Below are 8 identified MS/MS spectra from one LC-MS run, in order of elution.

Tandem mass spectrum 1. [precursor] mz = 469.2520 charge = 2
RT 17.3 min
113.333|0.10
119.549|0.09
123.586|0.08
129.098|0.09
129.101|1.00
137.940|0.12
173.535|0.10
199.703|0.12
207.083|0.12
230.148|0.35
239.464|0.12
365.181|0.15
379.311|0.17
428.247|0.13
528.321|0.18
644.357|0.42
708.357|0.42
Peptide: TKTEIAM[Oxidation]K (0.90)
Mods: oxidation on M7
What each peak is: 129.101 [y1-H2O], 230.148 [b2], 365.181 [y3], 644.357 [b6], 708.357 [y6]

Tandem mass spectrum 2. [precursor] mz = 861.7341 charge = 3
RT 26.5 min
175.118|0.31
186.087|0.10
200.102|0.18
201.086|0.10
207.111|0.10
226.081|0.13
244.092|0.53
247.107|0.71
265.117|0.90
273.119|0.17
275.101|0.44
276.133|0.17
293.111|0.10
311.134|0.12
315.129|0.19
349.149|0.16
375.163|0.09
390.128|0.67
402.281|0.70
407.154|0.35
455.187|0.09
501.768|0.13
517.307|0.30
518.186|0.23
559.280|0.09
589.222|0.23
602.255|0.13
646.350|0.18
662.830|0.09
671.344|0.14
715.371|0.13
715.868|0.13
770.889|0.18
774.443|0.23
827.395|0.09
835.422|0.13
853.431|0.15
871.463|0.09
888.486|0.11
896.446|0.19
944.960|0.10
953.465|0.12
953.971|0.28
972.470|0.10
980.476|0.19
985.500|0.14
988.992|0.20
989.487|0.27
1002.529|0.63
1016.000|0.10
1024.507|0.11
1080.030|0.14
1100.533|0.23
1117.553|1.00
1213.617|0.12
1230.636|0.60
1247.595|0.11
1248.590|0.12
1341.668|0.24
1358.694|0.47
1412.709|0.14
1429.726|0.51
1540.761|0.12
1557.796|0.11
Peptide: EYDQAANSFQAQIDNNKEDKVR (0.99)
Mods: none
What each peak is: 175.118 [y1], 186.087 [int AN], 200.102 [int QA], 244.092 [int DQ], 265.117 [a2], 273.119 [int ANS], 275.101 [b2-H2O], 276.133 [int FQ], 293.111 [b2], 315.129 [int DQA], 349.149 [int NSF], 390.128 [b3-H2O], 402.281 [y3], 407.154 [int YDQ], 501.768 [y8^2+], 517.307 [y4], 518.186 [b4-H2O], 559.280 [y9^2+], 589.222 [b5-H2O], 646.350 [y5], 671.344 [y11-NH3^2+], 715.371 [y12^2+], 715.868 [y12^2+ iso1], 770.889 [y13-NH3^2+], 774.443 [y6], 871.463 [y7-NH3], 888.486 [y7], 896.446 [y15^2+], 944.960 [y16-NH3^2+], 953.465 [y16^2+], 980.476 [y17-NH3^2+], 985.500 [y8-NH3], 988.992 [y17^2+], 989.487 [y17^2+ iso1], 1002.529 [y8], 1016.000 [y18-NH3^2+], 1024.507 [y18^2+], 1080.030 [y19-NH3^2+], 1100.533 [y9-NH3], 1117.553 [y9], 1213.617 [y10-NH3], 1230.636 [y10], 1341.668 [y11-NH3], 1358.694 [y11], 1412.709 [y12-NH3], 1429.726 [y12], 1540.761 [y13-NH3], 1557.796 [y13]

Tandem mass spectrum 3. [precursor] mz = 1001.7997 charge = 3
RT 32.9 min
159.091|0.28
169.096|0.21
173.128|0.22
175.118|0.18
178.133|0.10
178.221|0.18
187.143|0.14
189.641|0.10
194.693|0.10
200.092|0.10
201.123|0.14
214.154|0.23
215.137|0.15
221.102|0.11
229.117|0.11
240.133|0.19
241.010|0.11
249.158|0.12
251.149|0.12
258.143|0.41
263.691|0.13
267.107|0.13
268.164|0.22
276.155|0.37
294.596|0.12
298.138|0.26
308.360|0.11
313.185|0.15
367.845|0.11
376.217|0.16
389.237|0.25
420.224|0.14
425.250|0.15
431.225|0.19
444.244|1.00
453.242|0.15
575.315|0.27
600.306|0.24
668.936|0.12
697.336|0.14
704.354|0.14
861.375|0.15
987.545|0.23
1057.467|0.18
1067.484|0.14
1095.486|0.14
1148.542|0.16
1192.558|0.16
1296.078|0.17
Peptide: ITTHFANHLKDDDTM[Oxidation]VDESIEWIEK (0.90)
Mods: oxidation on M15
What each peak is: 159.091 [immonium W], 187.143 [a2], 215.137 [b2], 258.143 [y2-H2O], 276.155 [y2], 389.237 [y3], 425.250 [a4], 453.242 [b4], 575.315 [y4], 600.306 [b5], 697.336 [b12^2+], 704.354 [y5], 1148.542 [y9]

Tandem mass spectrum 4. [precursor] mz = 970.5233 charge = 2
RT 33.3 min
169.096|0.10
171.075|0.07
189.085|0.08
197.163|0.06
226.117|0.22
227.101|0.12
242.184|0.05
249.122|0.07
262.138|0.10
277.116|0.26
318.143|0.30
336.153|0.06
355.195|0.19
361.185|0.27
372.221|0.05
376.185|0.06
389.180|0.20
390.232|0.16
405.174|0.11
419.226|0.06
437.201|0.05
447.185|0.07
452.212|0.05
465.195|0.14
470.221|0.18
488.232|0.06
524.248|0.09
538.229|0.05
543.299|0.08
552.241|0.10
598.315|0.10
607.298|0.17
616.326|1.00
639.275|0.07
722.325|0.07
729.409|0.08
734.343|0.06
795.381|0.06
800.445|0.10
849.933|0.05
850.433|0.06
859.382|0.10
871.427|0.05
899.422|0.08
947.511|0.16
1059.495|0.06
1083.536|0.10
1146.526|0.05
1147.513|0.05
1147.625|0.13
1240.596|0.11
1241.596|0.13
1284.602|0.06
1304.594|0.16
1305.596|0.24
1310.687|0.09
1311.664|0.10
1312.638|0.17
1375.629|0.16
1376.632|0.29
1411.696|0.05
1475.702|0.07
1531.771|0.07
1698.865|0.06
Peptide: KIPAGYYSLFAIPEKDK (0.99)
Mods: none
What each peak is: 226.117 [int PAG], 242.184 [b2], 262.138 [y2], 355.195 [int PEK], 372.221 [y3-H2O], 389.180 [int PAGY], 390.232 [y3], 419.226 [int SLFA], 470.221 [int PEKD], 552.241 [int PAGYY], 598.315 [y5-H2O], 616.326 [y5], 639.275 [int PAGYYS], 729.409 [y6], 800.445 [y7], 849.933 [y15^2+], 850.433 [y15^2+ iso1], 947.511 [y8], 1147.625 [y10], 1310.687 [y11], 1698.865 [y15]
Further peaks fit a co-eluting peptide: STFEVAGTSTVHDWVM[Oxidation]R/2 at m/z 969.95, with 189.085 [b2], 336.153 [b3], 465.195 [b4], 607.298 [y4], 722.325 [y5], 859.382 [y6], 1059.495 [y8], 1146.526 [y9], 1304.594 [y11], 1375.629 [y12]

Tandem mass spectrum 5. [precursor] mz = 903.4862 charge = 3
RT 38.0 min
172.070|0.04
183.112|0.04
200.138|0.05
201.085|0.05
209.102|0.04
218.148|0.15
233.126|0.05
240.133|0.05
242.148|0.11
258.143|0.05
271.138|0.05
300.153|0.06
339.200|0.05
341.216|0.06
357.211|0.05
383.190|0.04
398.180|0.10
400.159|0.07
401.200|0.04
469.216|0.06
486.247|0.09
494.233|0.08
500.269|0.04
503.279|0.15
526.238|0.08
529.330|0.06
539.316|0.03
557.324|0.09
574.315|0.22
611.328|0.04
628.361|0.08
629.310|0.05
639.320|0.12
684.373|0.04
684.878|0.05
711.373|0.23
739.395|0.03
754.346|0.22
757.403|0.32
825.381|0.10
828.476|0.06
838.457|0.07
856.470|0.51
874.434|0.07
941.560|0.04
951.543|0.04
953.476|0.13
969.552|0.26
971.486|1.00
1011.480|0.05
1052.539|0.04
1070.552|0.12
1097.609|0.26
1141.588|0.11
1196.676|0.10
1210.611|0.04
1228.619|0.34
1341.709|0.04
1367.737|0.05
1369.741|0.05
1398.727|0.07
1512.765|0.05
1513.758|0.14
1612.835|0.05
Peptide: KVESIAEVLQVNGISAVPYHAGLDAK (0.98)
Mods: none
What each peak is: 172.070 [int NG], 200.138 [y2-H2O], 201.085 [int AE], 209.102 [int HA], 218.148 [y2], 240.133 [int GIS-H2O], 242.148 [int LQ], 258.143 [int GIS], 271.138 [int VNG], 300.153 [int AEV], 339.200 [b3-H2O], 341.216 [int VLQ], 357.211 [b3], 398.180 [int PYH], 401.200 [int ESIA], 469.216 [int PYHA], 486.247 [y9^2+], 503.279 [y5], 526.238 [int PYHAG], 529.330 [a5], 539.316 [b5-H2O], 557.324 [b5], 574.315 [y6], 628.361 [b6], 639.320 [int PYHAGL], 684.373 [b13^2+], 684.878 [b13^2+ iso1], 711.373 [y7], 739.395 [b7-H2O], 757.403 [b7], 828.476 [a8], 838.457 [b8-H2O], 856.470 [b8], 874.434 [y8], 941.560 [a9], 951.543 [b9-H2O], 953.476 [y9-H2O], 969.552 [b9], 971.486 [y9], 1052.539 [y10-H2O], 1070.552 [y10], 1097.609 [b10], 1141.588 [y11], 1196.676 [b11], 1210.611 [y12-H2O], 1228.619 [y12], 1341.709 [y13], 1367.737 [b13], 1398.727 [y14], 1512.765 [y15]

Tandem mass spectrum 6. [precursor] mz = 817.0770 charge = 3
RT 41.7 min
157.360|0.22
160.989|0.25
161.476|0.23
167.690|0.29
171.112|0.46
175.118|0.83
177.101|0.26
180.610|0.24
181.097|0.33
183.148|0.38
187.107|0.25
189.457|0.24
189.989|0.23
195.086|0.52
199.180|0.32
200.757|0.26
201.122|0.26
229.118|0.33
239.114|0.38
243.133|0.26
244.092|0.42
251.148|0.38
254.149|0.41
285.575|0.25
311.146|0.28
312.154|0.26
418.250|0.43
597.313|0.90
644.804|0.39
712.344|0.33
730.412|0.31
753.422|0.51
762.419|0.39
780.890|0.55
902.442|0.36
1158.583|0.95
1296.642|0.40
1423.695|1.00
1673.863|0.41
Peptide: LGFDTIEIHGAHGYLIDQFFR (0.90)
Mods: none
What each peak is: 171.112 [b2], 175.118 [y1], 597.313 [y4], 712.344 [y5], 780.890 [y13^2+], 1158.583 [y9], 1423.695 [y12], 1673.863 [y14]

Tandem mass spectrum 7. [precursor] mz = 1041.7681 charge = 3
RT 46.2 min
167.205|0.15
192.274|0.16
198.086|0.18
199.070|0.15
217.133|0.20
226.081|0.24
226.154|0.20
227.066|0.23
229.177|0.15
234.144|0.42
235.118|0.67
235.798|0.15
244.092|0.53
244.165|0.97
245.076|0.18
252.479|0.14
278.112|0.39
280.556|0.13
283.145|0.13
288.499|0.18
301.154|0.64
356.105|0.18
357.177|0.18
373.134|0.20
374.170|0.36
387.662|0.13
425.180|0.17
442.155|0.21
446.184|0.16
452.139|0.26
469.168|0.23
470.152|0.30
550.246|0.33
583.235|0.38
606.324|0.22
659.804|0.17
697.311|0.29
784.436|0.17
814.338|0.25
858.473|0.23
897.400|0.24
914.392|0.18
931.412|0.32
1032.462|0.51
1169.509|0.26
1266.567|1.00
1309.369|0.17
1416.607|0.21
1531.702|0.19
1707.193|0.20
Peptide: QDENLYNFFC[Carbamidomethyl]TYFDPHTAYFSNDSK (0.90)
Mods: carbamidomethylation on C10
What each peak is: 226.081 [b2-H2O], 227.066 [b2-NH3], 234.144 [y2], 235.118 [int PH], 244.092 [b2], 245.076 [int DE], 278.112 [int YN], 356.105 [b3-NH3], 357.177 [int ENL], 373.134 [b3], 425.180 [int YNF], 446.184 [y4-NH3], 469.168 [b4-H2O], 470.152 [b4-NH3], 550.246 [y5], 583.235 [b5-NH3], 697.311 [y6], 914.392 [y8-NH3], 931.412 [y8], 1032.462 [y9], 1169.509 [y10], 1266.567 [y11]

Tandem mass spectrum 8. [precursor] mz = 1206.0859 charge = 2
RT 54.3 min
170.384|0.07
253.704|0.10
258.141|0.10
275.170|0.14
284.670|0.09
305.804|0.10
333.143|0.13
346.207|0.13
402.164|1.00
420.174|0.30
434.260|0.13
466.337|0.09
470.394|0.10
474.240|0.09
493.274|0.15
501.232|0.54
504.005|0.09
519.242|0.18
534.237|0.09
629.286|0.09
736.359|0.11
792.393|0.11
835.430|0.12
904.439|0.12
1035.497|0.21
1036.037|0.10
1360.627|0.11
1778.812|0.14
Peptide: GLYSVLSNAENLDAEVENFAQK (0.90)
Mods: none
What each peak is: 258.141 [y2-NH3], 275.170 [y2], 346.207 [y3], 493.274 [y4], 736.359 [y6], 835.430 [y7], 1035.497 [y9], 1360.627 [y12-NH3], 1778.812 [y16]

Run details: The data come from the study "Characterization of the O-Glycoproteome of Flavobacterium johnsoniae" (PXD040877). The origin of the sample is Flavobacterium johnsoniae UW101. Experimental condition: strain: UW101; material: soluble fraction; extract: SDS-PAGE gel bands, trypsin digest. The digesting enzyme was trypsin. The mass spectrometer used for acquisition was Orbitrap Fusion Lumos.